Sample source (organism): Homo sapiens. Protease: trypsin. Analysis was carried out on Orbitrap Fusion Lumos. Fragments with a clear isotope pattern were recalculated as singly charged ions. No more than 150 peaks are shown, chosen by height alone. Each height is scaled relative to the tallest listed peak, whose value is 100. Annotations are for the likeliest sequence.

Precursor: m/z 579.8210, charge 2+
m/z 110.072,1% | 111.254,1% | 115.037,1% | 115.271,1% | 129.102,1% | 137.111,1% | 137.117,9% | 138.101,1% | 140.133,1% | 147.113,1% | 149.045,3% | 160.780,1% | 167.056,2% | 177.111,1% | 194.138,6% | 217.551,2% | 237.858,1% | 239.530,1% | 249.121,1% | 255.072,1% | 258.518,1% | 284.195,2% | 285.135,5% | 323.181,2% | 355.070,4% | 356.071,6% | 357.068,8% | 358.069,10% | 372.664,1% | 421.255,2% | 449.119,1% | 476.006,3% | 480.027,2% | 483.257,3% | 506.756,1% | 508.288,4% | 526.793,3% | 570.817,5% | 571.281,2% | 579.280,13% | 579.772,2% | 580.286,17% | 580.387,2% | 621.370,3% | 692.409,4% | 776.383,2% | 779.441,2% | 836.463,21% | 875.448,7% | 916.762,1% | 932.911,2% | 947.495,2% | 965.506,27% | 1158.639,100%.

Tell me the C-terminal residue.
Arginine [R].

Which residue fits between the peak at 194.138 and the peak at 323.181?
The step is 129.043; glutamate (E) has residue mass 129.043 and matches it.

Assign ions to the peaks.
110.072,H immonium
177.111,b2-NH3
194.138,b2
284.195,y2
323.181,b3
421.255,y3
483.257,y9(2+)
508.288,y4
570.817,precursor-H2O(2+)
621.370,y5
692.409,y6
779.441,y7
836.463,y8
875.448,b9
947.495,y9-H2O
965.506,y9
1158.639,precursor

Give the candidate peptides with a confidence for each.
GK(+8)EGSALSHVR(+10)
Chance of being right: 0.99

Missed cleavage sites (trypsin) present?
None present.